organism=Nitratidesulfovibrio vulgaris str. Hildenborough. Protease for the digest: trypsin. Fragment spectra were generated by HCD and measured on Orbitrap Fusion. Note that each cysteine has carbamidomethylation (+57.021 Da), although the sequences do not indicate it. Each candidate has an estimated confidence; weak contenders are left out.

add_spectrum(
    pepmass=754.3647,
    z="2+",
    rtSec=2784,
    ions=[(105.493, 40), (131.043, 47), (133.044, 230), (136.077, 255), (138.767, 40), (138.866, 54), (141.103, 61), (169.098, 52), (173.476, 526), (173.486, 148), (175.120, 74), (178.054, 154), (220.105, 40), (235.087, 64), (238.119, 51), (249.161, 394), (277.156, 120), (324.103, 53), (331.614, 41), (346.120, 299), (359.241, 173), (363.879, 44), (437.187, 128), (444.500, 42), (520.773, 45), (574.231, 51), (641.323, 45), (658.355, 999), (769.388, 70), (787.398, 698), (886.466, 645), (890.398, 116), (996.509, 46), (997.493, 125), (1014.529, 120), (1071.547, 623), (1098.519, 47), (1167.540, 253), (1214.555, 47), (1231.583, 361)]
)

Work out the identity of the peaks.
175.12 y1; 359.24 y3; 658.36 y6; 787.40 y7; 886.47 y8; 1014.53 y9; 1071.55 y10; 1231.58 y11; 277.16 b2; 437.19 b3; 641.32 y6-NH3; 769.39 y7-H2O; 996.51 y9-H2O; 997.49 y9-NH3; 1214.56 y11-NH3; 249.16 a2; 324.10 internal YC; 346.12 internal CGQ; 133.04 C(cam) immonium; 136.08 Y immonium

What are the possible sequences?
{"LYCGQVEPSDALR": "confident"}